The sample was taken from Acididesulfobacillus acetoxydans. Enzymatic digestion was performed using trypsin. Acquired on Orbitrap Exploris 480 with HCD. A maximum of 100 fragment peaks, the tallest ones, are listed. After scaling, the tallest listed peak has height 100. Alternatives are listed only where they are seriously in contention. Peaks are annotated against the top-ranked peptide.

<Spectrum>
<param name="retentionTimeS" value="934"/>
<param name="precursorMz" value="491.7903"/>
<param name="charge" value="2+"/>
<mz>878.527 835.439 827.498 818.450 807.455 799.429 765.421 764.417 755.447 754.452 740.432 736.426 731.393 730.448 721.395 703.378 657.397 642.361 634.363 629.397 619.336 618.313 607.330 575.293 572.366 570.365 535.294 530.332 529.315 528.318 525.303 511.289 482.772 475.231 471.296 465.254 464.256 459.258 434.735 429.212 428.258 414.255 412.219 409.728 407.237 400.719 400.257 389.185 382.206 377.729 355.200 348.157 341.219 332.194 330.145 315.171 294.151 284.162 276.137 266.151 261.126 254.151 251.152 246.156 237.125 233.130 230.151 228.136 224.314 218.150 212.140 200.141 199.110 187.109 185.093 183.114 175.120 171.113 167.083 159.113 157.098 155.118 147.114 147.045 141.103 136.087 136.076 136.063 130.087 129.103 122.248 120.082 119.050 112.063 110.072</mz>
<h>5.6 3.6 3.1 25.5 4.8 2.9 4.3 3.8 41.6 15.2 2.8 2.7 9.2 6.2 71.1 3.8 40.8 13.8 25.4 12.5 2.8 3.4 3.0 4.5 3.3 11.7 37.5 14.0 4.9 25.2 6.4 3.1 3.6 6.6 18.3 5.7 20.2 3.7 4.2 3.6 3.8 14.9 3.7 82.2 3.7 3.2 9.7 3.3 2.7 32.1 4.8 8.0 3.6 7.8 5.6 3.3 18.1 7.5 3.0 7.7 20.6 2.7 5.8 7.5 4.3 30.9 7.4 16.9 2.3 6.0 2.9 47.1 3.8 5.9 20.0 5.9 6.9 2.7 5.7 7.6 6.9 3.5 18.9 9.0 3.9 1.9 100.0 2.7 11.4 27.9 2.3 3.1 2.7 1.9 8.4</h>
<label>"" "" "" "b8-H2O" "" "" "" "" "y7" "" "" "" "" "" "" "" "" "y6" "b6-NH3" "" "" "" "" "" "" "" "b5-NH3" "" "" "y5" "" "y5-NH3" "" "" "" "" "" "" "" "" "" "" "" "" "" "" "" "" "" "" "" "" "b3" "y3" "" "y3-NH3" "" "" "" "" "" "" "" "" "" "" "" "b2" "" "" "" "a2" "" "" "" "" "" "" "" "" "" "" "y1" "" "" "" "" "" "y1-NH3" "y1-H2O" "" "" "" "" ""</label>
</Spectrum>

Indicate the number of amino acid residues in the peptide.
Residue count: 9.

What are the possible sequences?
{"NILNPVGQK": 0.98}
Looks chimeric with: VGPTVAAAVAK/2 at m/z 492.30, with 157.098 is b2, 218.150 is y2, 254.151 is b3, 355.200 is b4, 525.303 is b6, 530.332 is y6, 730.448 is y8, 827.498 is y9